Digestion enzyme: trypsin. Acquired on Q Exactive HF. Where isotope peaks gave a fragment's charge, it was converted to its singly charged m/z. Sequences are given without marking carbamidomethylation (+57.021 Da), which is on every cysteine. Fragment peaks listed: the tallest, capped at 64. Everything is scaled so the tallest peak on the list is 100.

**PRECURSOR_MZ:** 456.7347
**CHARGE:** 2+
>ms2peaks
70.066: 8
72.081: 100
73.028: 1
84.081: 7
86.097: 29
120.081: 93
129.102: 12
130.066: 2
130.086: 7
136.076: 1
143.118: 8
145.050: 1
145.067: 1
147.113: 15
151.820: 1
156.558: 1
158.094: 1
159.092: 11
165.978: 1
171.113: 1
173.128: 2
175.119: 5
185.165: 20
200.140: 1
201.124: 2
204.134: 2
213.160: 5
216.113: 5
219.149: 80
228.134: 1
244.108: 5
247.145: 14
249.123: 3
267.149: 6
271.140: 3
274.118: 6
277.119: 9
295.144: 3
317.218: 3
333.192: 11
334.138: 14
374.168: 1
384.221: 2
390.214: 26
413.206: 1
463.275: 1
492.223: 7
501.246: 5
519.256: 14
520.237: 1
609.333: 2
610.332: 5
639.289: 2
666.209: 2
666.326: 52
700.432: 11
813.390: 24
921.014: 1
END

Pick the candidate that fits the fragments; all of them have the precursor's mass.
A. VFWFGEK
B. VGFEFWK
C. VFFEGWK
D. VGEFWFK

Which one? C, VFFEGWK. Looking at matched b and y ions, we get 4 for A, 3 for B, 7 for C and 2 for D.

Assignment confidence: high
Marked peaks: 72.08 -> imm(V); 120.08 -> imm(F); 219.15 -> a2; 666.33 -> y5; 390.21 -> y3; 813.39 -> y6; 147.11 -> y1; 334.14 -> internal FEG; 519.26 -> y4; 247.15 -> b2; 129.10 -> y1-H2O; 159.09 -> imm(W); 333.19 -> y2; 277.12 -> internal FE; 130.09 -> y1-NH3; 84.08 -> imm(K-NH3); 267.15 -> internal FF-CO; 501.25 -> y4-H2O; 216.11 -> internal GW-CO; 244.11 -> internal GW; 249.12 -> internal FE-CO; 295.14 -> internal FF